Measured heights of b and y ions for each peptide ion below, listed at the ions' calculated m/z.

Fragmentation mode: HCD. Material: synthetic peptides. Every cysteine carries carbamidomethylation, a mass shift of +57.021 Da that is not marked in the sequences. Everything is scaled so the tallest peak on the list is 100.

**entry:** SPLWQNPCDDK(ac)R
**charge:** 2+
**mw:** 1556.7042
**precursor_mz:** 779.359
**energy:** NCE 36
| Ion m/z | Abund [%] | assignment |
| ----- | ----- | ----- |
| 175.119 | 15 | y(1) |
| 185.092 | 43 | b(2) |
| 298.176 | 44 | b(3) |
| 345.224 | 94 | y(2) |
| 416.685 | 6 | y(6) 2+ |
| 460.251 | 27 | y(3) |
| 484.255 | 13 | b(4) |
| 575.278 | 7 | y(4) |
| 612.314 | 7 | b(5) |
| 726.357 | 2 | b(6) |
| 735.309 | 7 | y(5) |
| 832.362 | 100 | y(6) |
| 946.405 | 60 | y(7) |
| 1074.463 | 38 | y(8) |
| 1260.543 | 41 | y(9) |
| 1373.627 | 13 | y(10) |
END

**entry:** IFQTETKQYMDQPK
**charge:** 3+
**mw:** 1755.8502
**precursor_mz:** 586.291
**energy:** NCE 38
| Ion m/z | Abund [%] | assignment |
| ----- | ----- | ----- |
| 147.113 | 27 | y(1) |
| 244.166 | 100 | y(2) |
| 261.160 | 17 | b(2) |
| 372.224 | 11 | y(3) |
| 389.218 | 3 | b(3) |
| 487.251 | 18 | y(4) |
| 519.258 | 6 | y(8) 2+ |
| 569.782 | 6 | y(9) 2+ |
| 570.290 | 13 | b(9) 2+ |
| 618.292 | 27 | y(5) |
| 684.827 | 11 | y(11) 2+ |
| 748.856 | 2 | y(12) 2+ |
| 781.355 | 40 | y(6) |
| 822.390 | 6 | y(13) 2+ |
| 909.413 | 24 | y(7) |
| 1037.508 | 14 | y(8) |
| 1138.556 | 14 | y(9) |
| 1139.573 | 8 | b(9) |
| 1267.599 | 5 | y(10) |
| 1368.646 | 8 | y(11) |
END

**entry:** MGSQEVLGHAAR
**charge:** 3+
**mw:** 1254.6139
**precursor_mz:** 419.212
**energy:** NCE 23
| Ion m/z | Abund [%] | assignment |
| ----- | ----- | ----- |
| 175.119 | 1 | y(1) |
| 189.069 | 9 | b(2) |
| 227.630 | 3 | y(4) 2+ |
| 246.156 | 2 | y(2) |
| 256.140 | 4 | y(5) 2+ |
| 276.101 | 2 | b(3) |
| 312.682 | 4 | y(6) 2+ |
| 317.193 | 4 | y(3) |
| 362.217 | 4 | y(7) 2+ |
| 426.738 | 8 | y(8) 2+ |
| 454.252 | 4 | y(4) |
| 490.767 | 6 | y(9) 2+ |
| 511.274 | 17 | y(5) |
| 533.202 | 2 | b(5) |
| 534.283 | 23 | y(10) 2+ |
| 562.794 | 100 | y(11) 2+ |
| 624.358 | 12 | y(6) |
| 632.271 | 2 | b(6) |
| 723.426 | 4 | y(7) |
| 852.469 | 3 | y(8) |
END

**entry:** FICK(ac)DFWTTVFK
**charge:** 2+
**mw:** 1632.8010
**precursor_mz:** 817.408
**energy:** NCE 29
| Ion m/z | Abund [%] | assignment |
| ----- | ----- | ----- |
| 147.113 | 13 | y(1) |
| 261.160 | 27 | b(2) |
| 294.181 | 41 | y(2) |
| 393.250 | 14 | y(3) |
| 421.190 | 19 | b(3) |
| 494.297 | 19 | y(4) |
| 595.345 | 28 | y(5) |
| 607.316 | 2 | y(9) 2+ |
| 687.332 | 100 | y(10) 2+ |
| 706.323 | 8 | b(5) |
| 743.874 | 10 | y(11) 2+ |
| 781.424 | 27 | y(6) |
| 853.391 | 3 | b(6) |
| 928.493 | 28 | y(7) |
| 1039.471 | 3 | b(7) |
| 1043.520 | 65 | y(8) |
| 1213.625 | 45 | y(9) |
| 1373.656 | 75 | y(10) |
END